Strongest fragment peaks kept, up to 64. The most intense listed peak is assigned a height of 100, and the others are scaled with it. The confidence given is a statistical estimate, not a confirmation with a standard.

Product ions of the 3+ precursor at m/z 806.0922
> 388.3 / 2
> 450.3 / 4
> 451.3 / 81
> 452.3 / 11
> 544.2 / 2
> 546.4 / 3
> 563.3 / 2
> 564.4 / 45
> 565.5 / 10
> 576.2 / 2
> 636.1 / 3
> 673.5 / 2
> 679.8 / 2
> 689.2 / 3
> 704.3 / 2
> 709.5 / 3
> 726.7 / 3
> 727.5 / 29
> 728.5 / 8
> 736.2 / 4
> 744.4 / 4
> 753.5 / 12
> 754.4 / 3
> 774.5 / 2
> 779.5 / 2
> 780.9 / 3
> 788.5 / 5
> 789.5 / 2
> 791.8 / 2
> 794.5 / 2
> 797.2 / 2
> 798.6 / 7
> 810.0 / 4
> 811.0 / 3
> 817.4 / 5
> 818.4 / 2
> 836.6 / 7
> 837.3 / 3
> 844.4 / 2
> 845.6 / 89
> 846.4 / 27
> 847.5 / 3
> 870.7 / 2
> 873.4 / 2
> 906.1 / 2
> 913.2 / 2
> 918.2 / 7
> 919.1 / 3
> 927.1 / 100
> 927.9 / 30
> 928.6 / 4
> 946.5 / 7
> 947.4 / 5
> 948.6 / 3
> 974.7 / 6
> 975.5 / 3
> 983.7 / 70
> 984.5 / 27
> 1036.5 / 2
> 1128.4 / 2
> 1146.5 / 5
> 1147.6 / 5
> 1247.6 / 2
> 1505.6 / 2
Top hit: ADLEM[Oxidation]QIESLTEELAYLK[TMTpro] - secure, 99%
Formula: C100[13C]7H175N21[15N]2O37S; Monoisotopic mass: 2415.2415 Da; Protein: Keratin, type I cytoskeletal 10 (KRT10, P13645); Order taken from the database: A1-Q6, S9-L10
Fragment assignments:
mz,ion
451.3,y1
564.4,y2
727.5,y3
798.6,y4
704.3,b6
817.4,b7
946.5,b8
1146.5,b10
1247.6,b11
1505.6,b13
753.5,b13++
810.0,b14++
845.6,b15++
927.1,b16++
983.7,b17++
546.4,y2-H2O
709.5,y3-H2O
744.4,b13-H2O++
452.3,y1 13C
565.5,y2 13C
728.5,y3 13C
818.4,b7 13C
947.4,b8 13C
1147.6,b10 13C

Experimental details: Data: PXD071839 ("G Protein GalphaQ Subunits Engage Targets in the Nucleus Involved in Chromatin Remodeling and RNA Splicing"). The sample analysed here came from Homo sapiens. The sample: strain: HEK293A; material: cells; extract: streptavidin pulldown of biotinylated proteins; multiplexed conditions: Galphaq(Q209L)-TurboID, Galphaq(wild type)-TurboID, TurboID-CaaX control. The enzyme used for digestion was trypsin. Acquired on Orbitrap Fusion with CID. Fragment m/z values are accurate only to about 0.5.